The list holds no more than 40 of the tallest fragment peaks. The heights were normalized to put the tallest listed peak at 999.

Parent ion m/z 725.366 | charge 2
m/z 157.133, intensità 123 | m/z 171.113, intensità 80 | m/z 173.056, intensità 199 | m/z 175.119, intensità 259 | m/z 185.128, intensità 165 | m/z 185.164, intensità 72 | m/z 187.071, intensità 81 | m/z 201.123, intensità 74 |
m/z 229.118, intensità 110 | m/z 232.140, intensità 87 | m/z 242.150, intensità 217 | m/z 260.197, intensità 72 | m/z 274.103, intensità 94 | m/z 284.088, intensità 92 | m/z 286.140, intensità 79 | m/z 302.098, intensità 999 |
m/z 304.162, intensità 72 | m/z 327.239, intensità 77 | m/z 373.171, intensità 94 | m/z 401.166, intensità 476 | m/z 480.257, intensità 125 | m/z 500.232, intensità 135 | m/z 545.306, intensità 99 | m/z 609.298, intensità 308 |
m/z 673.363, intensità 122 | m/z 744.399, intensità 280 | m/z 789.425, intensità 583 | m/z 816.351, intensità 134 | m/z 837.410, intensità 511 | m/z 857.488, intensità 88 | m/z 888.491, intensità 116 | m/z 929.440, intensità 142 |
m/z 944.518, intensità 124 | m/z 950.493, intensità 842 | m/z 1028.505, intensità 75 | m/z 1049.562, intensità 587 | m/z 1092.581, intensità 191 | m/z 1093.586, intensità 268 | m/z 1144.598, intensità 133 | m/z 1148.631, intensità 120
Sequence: DGEVVLIDEFTGR
Assignment confidence: 99%
Close rivals: nothing close
Modified residues: none | Molecular formula: C63H100N16O23 | Intensity explained: 62% | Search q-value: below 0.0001 | From protein: Protein translocase subunit SecA 1 (secA1, Q5LWK0) | Position in protein: 320-332 | Protein's organism: Ruegeria pomeroyi | Stretches of unproven order: D1-G2, I7-D8, F10-T11
Interpreted peaks: b2 (173.056) | y1 (175.119) | int GE (187.071) | int EV-CO (201.123) | int EV (229.118) | y2 (232.140) | a3 (274.103) | b3-H2O (284.088) | int GEV (286.140) | b3 (302.098) | a4 (373.171) | b4 (401.166) | y4 (480.257) | b5 (500.232) | y5 (609.298) | y7 (837.410) | y8 (950.493) | y9 (1049.562) | y10 (1148.631)
Probably co-isolated: KPEM[Oxidation]DAQLVAESIAQQLER, 3+, precursor 724.70. Ions: y2 (304.162) | y4 (545.306) | y5 (673.363) | y6 (744.399) | b7 (816.351) | y7 (857.488) | b8 (929.440) | y8 (944.518) | b9 (1028.505) | y10 (1144.598)

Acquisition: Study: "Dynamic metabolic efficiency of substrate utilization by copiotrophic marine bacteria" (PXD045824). The study's record names Alteromonas macleodii and Ruegeria pomeroyi DSS-3. The sample: strain: DSS-3; material: cells; medium: glucose + acetate. Cleaved with trypsin. MS/MS acquired on Orbitrap Fusion.